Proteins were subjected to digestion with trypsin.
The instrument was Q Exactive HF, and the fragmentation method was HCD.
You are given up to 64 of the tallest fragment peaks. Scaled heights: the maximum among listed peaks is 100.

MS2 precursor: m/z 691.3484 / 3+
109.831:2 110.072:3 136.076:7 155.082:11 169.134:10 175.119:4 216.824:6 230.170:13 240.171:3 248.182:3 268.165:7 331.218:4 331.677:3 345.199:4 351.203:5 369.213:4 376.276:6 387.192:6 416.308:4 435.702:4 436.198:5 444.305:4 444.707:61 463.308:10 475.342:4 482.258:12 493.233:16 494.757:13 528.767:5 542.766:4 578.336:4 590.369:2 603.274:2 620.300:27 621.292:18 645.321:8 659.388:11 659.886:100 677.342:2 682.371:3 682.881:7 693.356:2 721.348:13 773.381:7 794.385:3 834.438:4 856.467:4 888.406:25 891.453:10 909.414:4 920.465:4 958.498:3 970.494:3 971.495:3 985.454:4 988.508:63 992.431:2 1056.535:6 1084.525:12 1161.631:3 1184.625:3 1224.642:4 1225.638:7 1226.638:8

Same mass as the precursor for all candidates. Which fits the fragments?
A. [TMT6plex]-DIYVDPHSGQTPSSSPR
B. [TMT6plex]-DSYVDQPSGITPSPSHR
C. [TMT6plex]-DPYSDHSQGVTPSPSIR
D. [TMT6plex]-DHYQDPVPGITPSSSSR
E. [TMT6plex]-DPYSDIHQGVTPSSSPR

Result: D, [TMT6plex]-DHYQDPVPGITPSSSSR. b and y ions matched to peaks: 2 for A, 2 for B, 2 for C, 19 for D and 3 for E.

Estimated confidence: 0.99
Peak identities:
* 110.072 = imm(H)
* 136.076 = imm(Y)
* 155.082 = internal PG
* 175.119 = y1
* 230.170 = tag ion
* 268.165 = internal PGI
* 345.199 = b1
* 351.203 = internal PVPG
* 369.213 = internal PGIT
* 387.192 = b4(2+)
* 435.702 = b5-H2O(2+)
* 436.198 = b5-NH3(2+)
* 444.707 = b5(2+)
* 482.258 = b2
* 493.233 = b6(2+)
* 494.757 = y10(2+)
* 542.766 = b7(2+)
* 603.274 = y6-NH3
* 620.300 = y6
* 645.321 = b3
* 721.348 = y7
* 773.381 = b4
* 834.438 = y8
* 888.406 = b5
* 891.453 = y9
* 970.494 = y10-H2O
* 985.454 = b6
* 988.508 = y10
* 1056.535 = a7
* 1084.525 = b7
* 1184.625 = y12